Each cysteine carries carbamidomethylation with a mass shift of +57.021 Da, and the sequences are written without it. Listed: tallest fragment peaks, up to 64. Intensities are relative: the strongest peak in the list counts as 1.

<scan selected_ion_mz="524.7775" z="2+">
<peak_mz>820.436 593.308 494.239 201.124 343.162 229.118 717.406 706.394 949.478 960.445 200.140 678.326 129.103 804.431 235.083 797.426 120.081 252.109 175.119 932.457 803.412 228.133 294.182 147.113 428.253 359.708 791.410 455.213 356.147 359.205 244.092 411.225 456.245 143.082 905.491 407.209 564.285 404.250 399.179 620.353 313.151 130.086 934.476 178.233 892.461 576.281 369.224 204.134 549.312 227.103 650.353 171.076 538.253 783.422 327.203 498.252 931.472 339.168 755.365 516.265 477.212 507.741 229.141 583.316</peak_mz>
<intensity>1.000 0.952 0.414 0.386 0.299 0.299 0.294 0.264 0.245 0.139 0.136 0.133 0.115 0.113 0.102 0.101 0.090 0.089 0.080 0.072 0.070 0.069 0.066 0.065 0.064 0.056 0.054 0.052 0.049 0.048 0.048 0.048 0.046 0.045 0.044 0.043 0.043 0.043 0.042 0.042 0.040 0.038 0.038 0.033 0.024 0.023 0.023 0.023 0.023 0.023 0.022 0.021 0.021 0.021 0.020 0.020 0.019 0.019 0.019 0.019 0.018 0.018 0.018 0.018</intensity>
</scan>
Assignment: VENIVSTMR
Confidence in the match: 99%
Competing matches: n/a
PTMs: none
Theoretical neutral mass: 1047.5383 Da
Backbone bonds with an ion: 7 of 8
Protein's organism: Spodoptera frugiperda
Neutral mass: 1047.540 Da
Fragment matches: 175.119 y1; 407.209 y3; 494.239 y4; 593.308 y5; 706.394 y6; 820.436 y7; 949.478 y8; 229.118 b2; 343.162 b3; 456.245 b4; 477.212 y4-17; 576.281 y5-17; 803.412 y7-17; 931.472 y8-18; 932.457 y8-17; 201.124 a2; 428.253 a4; 516.265 precursor-17^2; 200.140 int NI-28; 228.133 int NI; 244.092 int EN; 327.203 int NIV

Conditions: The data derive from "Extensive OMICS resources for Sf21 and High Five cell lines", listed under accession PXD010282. Species listed for the study: Spodoptera frugiperda and Trichoplusia ni. Sample conditions: strain: High Five; material: cells; extract: tryptic peptides, high pH reversed-phase prefractionated; method: MaxQuant Andromeda peak list, HCD FTMS. For digestion, trypsin was used. Charge deconvolution was applied to those fragments whose charge was readable.